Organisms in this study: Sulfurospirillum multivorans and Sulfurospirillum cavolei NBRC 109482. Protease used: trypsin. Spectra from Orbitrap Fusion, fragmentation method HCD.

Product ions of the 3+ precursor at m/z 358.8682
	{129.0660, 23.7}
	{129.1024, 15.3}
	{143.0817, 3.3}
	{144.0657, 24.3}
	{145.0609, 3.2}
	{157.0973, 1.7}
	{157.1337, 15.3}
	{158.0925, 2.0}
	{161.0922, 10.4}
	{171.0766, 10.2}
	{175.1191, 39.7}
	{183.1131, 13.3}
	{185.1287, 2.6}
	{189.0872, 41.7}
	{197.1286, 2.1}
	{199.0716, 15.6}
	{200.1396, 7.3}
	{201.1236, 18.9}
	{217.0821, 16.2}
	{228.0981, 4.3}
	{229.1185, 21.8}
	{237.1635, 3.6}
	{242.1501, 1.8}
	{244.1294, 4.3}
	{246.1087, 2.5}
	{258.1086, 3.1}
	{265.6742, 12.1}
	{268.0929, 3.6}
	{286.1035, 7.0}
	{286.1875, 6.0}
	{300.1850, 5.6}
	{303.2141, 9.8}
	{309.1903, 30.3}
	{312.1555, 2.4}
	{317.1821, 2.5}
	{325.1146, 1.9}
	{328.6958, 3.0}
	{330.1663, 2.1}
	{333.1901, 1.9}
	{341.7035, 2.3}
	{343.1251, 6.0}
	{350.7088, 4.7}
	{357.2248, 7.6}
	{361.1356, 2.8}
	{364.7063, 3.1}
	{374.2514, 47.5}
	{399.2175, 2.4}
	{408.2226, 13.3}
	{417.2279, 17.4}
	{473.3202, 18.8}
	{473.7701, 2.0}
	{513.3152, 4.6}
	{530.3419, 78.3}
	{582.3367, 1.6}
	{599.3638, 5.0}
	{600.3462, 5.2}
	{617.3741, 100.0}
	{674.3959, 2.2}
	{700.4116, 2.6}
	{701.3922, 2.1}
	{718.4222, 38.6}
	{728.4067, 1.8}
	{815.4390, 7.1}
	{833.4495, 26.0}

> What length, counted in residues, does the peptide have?
A total of 11 residues.

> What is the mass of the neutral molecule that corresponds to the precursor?
1073.583 Da, i.e. (m/z − 1.00728) × 3.

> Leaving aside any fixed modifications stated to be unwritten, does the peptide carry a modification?
No reportable modification.

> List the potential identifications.
GALDTSGVAKR
P(correct): 99%

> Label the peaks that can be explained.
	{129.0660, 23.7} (b2)
	{129.1024, 15.3} (int GV-CO)
	{143.0817, 3.3} (n/a)
	{144.0657, 24.3} (n/a)
	{145.0609, 3.2} (int SG)
	{157.0973, 1.7} (int GV)
	{157.1337, 15.3} (int AL-CO)
	{158.0925, 2.0} (y1-NH3)
	{161.0922, 10.4} (int TS-CO)
	{171.0766, 10.2} (int TS-H2O)
	{175.1191, 39.7} (y1)
	{183.1131, 13.3} (n/a)
	{185.1287, 2.6} (int AL)
	{189.0872, 41.7} (int TS)
	{197.1286, 2.1} (n/a)
	{199.0716, 15.6} (int DT-H2O)
	{200.1396, 7.3} (int AK)
	{201.1236, 18.9} (int LD-CO)
	{217.0821, 16.2} (int DT)
	{228.0981, 4.3} (int TSG-H2O)
	{229.1185, 21.8} (int LD)
	{237.1635, 3.6} (y4++)
	{242.1501, 1.8} (b3)
	{244.1294, 4.3} (int SGV)
	{246.1087, 2.5} (int TSG)
	{258.1086, 3.1} (n/a)
	{265.6742, 12.1} (y5++)
	{268.0929, 3.6} (n/a)
	{286.1035, 7.0} (n/a)
	{286.1875, 6.0} (y2-NH3)
	{300.1850, 5.6} (y6-H2O++)
	{303.2141, 9.8} (y2)
	{309.1903, 30.3} (y6++)
	{312.1555, 2.4} (int LDT-H2O)
	{317.1821, 2.5} (n/a)
	{325.1146, 1.9} (n/a)
	{328.6958, 3.0} (n/a)
	{330.1663, 2.1} (int LDT)
	{333.1901, 1.9} (n/a)
	{341.7035, 2.3} (n/a)
	{343.1251, 6.0} (n/a)
	{350.7088, 4.7} (y7-H2O++)
	{357.2248, 7.6} (y3-NH3)
	{361.1356, 2.8} (int DTSG)
	{364.7063, 3.1} (n/a)
	{374.2514, 47.5} (y3)
	{399.2175, 2.4} (n/a)
	{408.2226, 13.3} (y8-H2O++)
	{417.2279, 17.4} (y8++)
	{473.3202, 18.8} (y4)
	{473.7701, 2.0} (y9++)
	{513.3152, 4.6} (y5-NH3)
	{530.3419, 78.3} (y5)
	{582.3367, 1.6} (n/a)
	{599.3638, 5.0} (y6-H2O)
	{600.3462, 5.2} (y6-NH3)
	{617.3741, 100.0} (y6)
	{674.3959, 2.2} (n/a)
	{700.4116, 2.6} (y7-H2O)
	{701.3922, 2.1} (y7-NH3)
	{718.4222, 38.6} (y7)
	{728.4067, 1.8} (n/a)
	{815.4390, 7.1} (y8-H2O)
	{833.4495, 26.0} (y8)

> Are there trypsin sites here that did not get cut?
missed=1; after K10.

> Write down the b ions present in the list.
b2 and b3.

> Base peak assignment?
Ion y6 is the peak at m/z 617.3741: the last 6 residues (SGVAKR), charge 1+.

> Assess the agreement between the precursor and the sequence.
That is an error of -0.1 ppm, since the calculated m/z is 358.8683.